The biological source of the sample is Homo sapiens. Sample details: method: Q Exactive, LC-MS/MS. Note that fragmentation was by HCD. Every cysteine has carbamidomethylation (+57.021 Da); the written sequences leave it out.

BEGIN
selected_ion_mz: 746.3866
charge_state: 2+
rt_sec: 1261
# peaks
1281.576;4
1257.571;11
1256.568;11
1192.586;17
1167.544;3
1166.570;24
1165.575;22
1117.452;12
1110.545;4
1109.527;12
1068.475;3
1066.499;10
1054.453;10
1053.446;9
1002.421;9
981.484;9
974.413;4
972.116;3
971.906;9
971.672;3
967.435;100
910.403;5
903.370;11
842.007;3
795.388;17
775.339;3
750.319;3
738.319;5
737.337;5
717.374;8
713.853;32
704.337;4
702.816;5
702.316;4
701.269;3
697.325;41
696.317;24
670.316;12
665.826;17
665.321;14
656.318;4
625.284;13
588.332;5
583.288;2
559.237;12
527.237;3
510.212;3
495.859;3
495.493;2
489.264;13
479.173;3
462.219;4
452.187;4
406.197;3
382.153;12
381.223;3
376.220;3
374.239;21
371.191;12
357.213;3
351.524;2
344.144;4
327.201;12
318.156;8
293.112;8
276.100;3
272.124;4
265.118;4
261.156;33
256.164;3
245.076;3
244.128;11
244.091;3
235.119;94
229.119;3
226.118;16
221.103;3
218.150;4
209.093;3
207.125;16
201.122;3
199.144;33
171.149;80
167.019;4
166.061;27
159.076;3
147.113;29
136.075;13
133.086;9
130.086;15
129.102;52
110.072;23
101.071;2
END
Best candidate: (ac)-RKVVGDVAYDEAK (0.90)
Modifications: acetylation on the N-terminus
Calculated monoisotopic mass: 1490.7729 Da
Mass error: -9.6 ppm
Share of listed intensity explained: 31%
Backbone bonds with an ion: 10 of 12
Source protein: C-1-tetrahydrofolate synthase, cytoplasmic (MTHFD1, P11586)
Location: 250-262
Taxon: Homo sapiens
Order not shown by the fragments: R1-K2, D10-E11
Peak annotations: y1-H2O = 129.102, y1-NH3 = 130.086, immonium Y = 136.075, y1 = 147.113, y2-NH3 = 201.122, y2 = 218.150, internal VVG = 256.164, internal VGD = 272.124, internal VVGD = 371.191, y4 = 462.219, internal AYDE = 479.173, y11++ = 583.288, y5 = 625.284, y6 = 696.317, y7 = 795.388, y8 = 910.403, y9 = 967.435, y10 = 1066.499, y11 = 1165.575, y11 M+1 = 1166.570